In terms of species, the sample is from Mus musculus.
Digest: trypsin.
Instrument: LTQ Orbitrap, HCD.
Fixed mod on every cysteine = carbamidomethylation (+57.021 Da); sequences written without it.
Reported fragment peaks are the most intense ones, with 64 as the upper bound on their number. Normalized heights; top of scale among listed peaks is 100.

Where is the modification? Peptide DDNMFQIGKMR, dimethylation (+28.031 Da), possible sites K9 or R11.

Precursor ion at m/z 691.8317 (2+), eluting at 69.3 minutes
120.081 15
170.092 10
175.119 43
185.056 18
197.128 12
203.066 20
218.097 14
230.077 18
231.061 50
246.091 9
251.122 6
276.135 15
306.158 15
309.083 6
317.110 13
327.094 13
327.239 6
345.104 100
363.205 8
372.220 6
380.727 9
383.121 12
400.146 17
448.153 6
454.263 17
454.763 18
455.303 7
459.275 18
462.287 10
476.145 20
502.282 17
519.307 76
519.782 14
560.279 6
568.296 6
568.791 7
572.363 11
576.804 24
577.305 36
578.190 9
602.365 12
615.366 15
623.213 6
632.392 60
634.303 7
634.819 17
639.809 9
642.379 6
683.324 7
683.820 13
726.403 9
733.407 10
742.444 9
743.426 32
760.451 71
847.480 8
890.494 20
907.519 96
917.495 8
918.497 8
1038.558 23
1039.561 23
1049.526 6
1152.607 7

The modification is located at K9, i.e. DDNMFQIGK(me2)MR. The fragment evidence, y_1+ at 175.119 and y_2+ at 306.158, agrees with K9 but not with R11.

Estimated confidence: 0.90
Fragment annotation:
120.081 immonium F
175.119 y_1+
203.066 a_2+
218.097 internal-NM-CO
230.077 internal-DN
231.061 b_2+
246.091 internal-NM
276.135 internal-FQ
306.158 y_2+
317.110 a_3+
327.094 b_3-H2O+
327.239 internal-IGK(me2)
345.104 b_3+
380.727 y_6++
448.153 a_4+
454.263 y_7++
454.763 y_7++ isotope
462.287 y_3+
476.145 b_4+
502.282 y_4-NH3+
519.307 y_4+
519.782 y_8++
568.296 y_9-NH3++
576.804 y_9++
615.366 y_5-NH3+
623.213 b_5+
632.392 y_5+
683.324 precursor-NH3++
743.426 y_6-NH3+
760.451 y_6+
890.494 y_7-NH3+
907.519 y_7+
1038.558 y_8+
1039.561 y_8+ isotope
1152.607 y_9+